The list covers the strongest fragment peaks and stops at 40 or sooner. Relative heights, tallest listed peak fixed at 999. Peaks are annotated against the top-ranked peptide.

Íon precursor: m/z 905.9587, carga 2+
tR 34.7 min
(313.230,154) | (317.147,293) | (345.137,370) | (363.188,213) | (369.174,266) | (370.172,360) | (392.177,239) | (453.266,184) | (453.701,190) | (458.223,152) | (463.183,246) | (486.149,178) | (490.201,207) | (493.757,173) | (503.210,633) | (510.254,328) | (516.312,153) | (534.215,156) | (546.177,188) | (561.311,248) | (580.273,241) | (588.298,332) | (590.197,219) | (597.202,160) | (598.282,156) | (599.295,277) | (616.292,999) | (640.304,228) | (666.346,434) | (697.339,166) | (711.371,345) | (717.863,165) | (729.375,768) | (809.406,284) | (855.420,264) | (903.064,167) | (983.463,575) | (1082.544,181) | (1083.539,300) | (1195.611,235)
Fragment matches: b4 = 317.147; y3 = 363.188; b5-H2O = 370.172; b6 = 503.210; y4 = 510.254; a7 = 588.298; b7-H2O = 598.282; b7 = 616.292; y6 = 666.346; b8-H2O = 711.371; b8 = 729.375; y9 = 983.463; y10 = 1082.544; y11 = 1195.611
Putative IDs:
- ASTGADIIVESTGVFTDK (0.90)
Modifications: none | Elemental formula: C78H127N19O30 | Precursor mass error: +1.8 ppm | Explained intensity: 51% | Bonds covered: 8 of 17 | Observed mass: 1809.903 Da | Termini: one end was not made by the enzyme | Order taken from the database: A1-G4, A5-D6, E10-T12, G13-V14, T16-K18

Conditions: Measurements were performed with timsTOF Pro as the instrument.